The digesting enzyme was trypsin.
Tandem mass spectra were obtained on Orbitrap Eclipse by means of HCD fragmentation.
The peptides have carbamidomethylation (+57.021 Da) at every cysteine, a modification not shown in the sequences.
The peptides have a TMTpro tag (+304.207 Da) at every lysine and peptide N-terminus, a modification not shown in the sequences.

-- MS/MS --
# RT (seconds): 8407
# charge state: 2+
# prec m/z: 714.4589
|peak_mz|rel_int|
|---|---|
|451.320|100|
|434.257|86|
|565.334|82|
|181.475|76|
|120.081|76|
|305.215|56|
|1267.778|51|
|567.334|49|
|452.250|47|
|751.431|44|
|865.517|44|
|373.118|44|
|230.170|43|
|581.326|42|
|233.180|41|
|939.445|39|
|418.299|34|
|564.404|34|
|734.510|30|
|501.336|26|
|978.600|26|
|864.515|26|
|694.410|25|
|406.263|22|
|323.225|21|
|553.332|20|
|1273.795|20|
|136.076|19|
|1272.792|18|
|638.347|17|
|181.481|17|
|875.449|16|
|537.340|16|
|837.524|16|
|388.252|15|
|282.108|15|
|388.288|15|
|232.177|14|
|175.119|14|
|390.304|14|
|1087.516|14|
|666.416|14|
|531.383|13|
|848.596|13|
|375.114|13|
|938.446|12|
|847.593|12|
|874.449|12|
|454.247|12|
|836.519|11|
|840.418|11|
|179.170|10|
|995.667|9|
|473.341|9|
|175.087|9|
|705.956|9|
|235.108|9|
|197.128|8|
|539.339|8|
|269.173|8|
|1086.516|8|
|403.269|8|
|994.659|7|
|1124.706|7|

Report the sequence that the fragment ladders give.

The neutral mass of the precursor (m/z 714.4589, 2+) is 1426.903 Da.

y series, read from the C-terminus, beginning at water plus a proton (19.018):
y1 451.320: +432.302 = K(+304.21)
y2 564.404: +113.084 = L/I
y4 734.510: +170.106 = possibly A + V, or G + L/I (order not shown)
y5 847.593: +113.083 = L/I
y6 994.659: +147.066 = F
The gap from the last y ion to the whole peptide (MH+) is 433.25, which corresponds to E with the terminal +304.21

b ions read from the N-terminal end; the starting point is a proton (1.007):
b1 434.257: +433.250 = E with the terminal +304.21
b2 581.326: +147.069 = F
b3 694.410: +113.084 = L/I
b4 751.431: +57.021 = G
b5 864.515: +113.084 = L/I
Gap from the last b ion to MH+ - H2O: 545.38 = possibly K(+304.21) + L/I (order not shown)

The assignment is EFLGLLK, and calculation gives its mass as 1426.904 Da. Caveat: nothing in these steps tells L from I.

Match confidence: 99%
Peak annotations:
  120.08 immonium F
  305.22 intact tag
  406.26 a1
  434.26 b1
  451.32 y1
  553.33 a2
  564.40 y2
  581.33 b2
  666.42 a3
  694.41 b3
  734.51 y4
  751.43 b4
  836.52 a5
  847.59 y5
  864.52 b5
  994.66 y6